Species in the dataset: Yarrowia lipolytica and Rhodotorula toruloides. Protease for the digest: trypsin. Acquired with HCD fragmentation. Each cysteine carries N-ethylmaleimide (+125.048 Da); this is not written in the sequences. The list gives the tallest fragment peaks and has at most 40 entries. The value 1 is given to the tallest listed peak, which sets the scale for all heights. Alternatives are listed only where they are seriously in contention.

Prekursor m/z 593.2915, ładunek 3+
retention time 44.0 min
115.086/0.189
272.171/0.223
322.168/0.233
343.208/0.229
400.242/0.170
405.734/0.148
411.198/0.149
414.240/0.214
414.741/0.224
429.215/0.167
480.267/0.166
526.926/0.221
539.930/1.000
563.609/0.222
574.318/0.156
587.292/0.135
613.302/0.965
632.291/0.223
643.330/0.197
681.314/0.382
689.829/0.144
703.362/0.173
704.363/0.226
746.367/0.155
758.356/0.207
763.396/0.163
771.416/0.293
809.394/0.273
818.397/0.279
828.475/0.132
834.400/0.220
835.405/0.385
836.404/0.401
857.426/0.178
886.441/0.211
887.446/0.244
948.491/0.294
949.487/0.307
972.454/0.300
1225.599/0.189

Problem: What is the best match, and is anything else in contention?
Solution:
  AAGSIH[Oxidation]PGVDVDYHAPR (90%)

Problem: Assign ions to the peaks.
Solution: 272.171 y2 +PR | 343.208 y3 +A | 480.267 y4 +H | 643.330 y5 +Y | 322.168 y5++ | 758.356 y6 +D | 857.426 y7 +V | 429.215 y7++ | 972.454 y8 +D | 1225.599 y11 +PGV | 613.302 y11++ | 689.829 y12++ +H[Oxidation] | 746.367 y13++ +I | 526.926 y14+++ +S | 818.397 y15++ +G | 681.314 y12-NH3++ | 809.394 y15-H2O++ | 115.086 a2 | 587.292 p-H2O+++ | 411.198 GSIH[Oxidation] internal